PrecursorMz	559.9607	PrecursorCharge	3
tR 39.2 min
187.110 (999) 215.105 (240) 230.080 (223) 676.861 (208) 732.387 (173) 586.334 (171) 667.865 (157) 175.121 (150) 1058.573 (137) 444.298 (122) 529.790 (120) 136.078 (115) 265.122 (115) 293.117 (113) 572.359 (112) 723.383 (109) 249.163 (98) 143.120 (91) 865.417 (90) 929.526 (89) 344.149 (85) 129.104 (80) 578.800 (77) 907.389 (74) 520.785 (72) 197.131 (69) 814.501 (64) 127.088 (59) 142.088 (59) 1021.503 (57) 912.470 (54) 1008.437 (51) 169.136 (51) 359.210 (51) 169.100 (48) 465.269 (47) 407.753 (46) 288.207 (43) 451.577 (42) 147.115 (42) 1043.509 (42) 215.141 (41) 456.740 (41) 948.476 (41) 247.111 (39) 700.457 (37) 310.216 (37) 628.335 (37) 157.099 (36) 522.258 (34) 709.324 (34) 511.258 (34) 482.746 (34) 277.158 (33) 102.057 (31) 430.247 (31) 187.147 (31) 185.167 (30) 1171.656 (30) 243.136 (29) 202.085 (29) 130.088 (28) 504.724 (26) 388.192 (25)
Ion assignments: 175.121 is y1, 288.207 is y2, 444.298 is y4, 572.359 is y5, 700.457 is y6, 814.501 is y7, 407.753 is y7^2, 929.526 is y8, 465.269 is y8^2, 1058.573 is y9, 529.790 is y9^2, 1171.656 is y10, 586.334 is y10^2, 667.865 is y11^2, 732.387 is y12^2, 215.105 is b2, 344.149 is b3, 520.785 is y9-H2O^2, 723.383 is y12-H2O^2, 187.110 is a2, 129.104 is int(GV-CO), 157.099 is int(GV), 202.085 is int(DN-CO), 215.141 is int(IE-CO), 230.080 is int(DN), 243.136 is int(IE), 249.163 is int(YI-CO), 265.122 is int(EY-CO), 277.158 is int(YI), 293.117 is int(EY), 102.057 is Imm-E, 136.078 is Imm-Y
Call: DVEYIEDNKQGVIR
Certainty: confident
Elemental formula: C72H116N20O26; Share of listed intensity explained: 70%; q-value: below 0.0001; Observed mass: 1676.860 Da; Stretches of unproven order: D1-V2, G11-V12

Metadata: enzyme=trypsin. Acquisition: HCD on Q Exactive HF-X.